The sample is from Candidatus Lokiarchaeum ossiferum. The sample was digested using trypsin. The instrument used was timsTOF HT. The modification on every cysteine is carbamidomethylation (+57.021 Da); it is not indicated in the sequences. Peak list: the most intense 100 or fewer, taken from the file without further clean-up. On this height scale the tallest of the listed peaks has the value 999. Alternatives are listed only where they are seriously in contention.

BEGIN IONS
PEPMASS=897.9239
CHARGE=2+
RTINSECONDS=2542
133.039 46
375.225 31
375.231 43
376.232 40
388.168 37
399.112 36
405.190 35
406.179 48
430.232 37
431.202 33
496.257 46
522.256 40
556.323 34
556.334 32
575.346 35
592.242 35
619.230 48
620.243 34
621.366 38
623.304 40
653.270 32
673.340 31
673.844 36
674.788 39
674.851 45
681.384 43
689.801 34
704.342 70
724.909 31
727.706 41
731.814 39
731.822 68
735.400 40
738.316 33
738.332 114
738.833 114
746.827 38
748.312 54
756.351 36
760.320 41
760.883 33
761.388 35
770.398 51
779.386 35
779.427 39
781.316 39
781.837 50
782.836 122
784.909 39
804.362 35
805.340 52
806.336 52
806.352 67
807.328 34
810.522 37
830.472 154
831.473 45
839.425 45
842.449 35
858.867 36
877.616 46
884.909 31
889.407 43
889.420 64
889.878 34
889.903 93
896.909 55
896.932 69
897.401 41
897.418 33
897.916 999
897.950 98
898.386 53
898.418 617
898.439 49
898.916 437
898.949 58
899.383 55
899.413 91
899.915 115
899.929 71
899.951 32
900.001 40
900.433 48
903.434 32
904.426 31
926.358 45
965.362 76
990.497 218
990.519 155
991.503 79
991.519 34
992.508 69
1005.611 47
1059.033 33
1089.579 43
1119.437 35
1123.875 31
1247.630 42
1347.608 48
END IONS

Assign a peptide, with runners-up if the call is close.
GCGLCASVCPSSAISIR [0.99]

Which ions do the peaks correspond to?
{"375.23": "y3", "830.47": "y8", "990.50": "y9", "1089.58": "y10", "1247.63": "y12", "704.34": "y13^2", "760.88": "y14^2", "388.17": "b4", "619.23": "b6", "805.34": "b8", "965.36": "b9", "889.41": "parent-17^2", "897.92": "parent^2", "761.39": "y14^2 iso1", "806.34": "b8 iso1", "831.47": "y8 iso1", "898.42": "parent^2 iso1", "898.92": "parent^2 iso2", "899.41": "parent^2 iso3", "991.50": "y9 iso1", "992.51": "y9 iso2"}

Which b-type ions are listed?
b4, b6, b8 and b9.

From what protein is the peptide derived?
CoB--CoM heterodisulfide reductase iron-sulfur subunit A (NEF87_004621, A0ABY6HYB2), residues 413 to 429.